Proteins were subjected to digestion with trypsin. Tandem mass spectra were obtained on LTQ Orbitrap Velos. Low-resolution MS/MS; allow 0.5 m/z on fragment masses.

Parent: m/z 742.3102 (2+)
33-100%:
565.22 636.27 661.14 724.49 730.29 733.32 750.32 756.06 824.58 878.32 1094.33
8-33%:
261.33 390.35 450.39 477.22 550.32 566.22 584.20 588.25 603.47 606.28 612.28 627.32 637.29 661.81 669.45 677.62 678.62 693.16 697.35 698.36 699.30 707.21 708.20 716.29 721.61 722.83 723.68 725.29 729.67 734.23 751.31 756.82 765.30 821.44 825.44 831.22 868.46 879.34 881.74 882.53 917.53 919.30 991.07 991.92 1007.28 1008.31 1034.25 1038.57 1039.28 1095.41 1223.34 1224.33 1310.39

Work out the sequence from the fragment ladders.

The neutral mass calculated from the precursor m/z 742.3102 and charge 2+ is 1482.606 Da.

The y series is read from the C-terminus and starts from water plus a proton (19.018):
y? 450.39: +431.37 = a gap (residues unknown)
y? 565.22: +114.83 = D
y? 636.27: +71.05 = A
y? 750.32: +114.05 = N
y? 821.44: +71.12 = A
y? 878.32: +56.88 = G
y? 1007.28: +128.96 = E
y? 1094.33: +87.05 = S
y? 1223.34: +129.01 = E
From the last y ion up to MH+: 260.27 = a gap consistent with E + M, or F + L/I, or L/I + M(+15.99), or P + Y

b ladder (N-terminus first), start = proton (1.007):
b? 477.22: +476.21 = a gap (residues unknown)
b? 606.28: +129.06 = E
b? 919.30: +313.02 = a gap (residues unknown)
b? 1034.25: +114.95 = D
Between the last b ion and the whole peptide (MH+ - H2O): 431.35 = a gap (residues unknown)

Putting the steps together: {260.27}ESEGANAD{431.37}. This is not a full sequence.

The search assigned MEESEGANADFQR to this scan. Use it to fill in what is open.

260.27 = ME (calculated 260.083)
431.37 = FQR (calculated 431.228)
The peptide's calculated mass is 1482.605 Da.

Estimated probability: 99%
Identified fragments: y3 at 450.39; b4 at 477.22; y4 at 565.22; y4 13C at 566.22; b5-H2O at 588.25; b5 at 606.28; y11(2+) at 612.28; y5 at 636.27; y5 13C at 637.29; b7-H2O at 716.29; precursor-H2O(2+) at 733.32; y6 at 750.32; y6 13C at 751.31; y7 at 821.44; b8-NH3 at 831.22; y8 at 878.32; y8 13C at 879.34; b9 at 919.30; y9 at 1007.28; y9 13C at 1008.31; b10 at 1034.25; y10 at 1094.33; y10 13C at 1095.41; y11 at 1223.34; y11 13C at 1224.33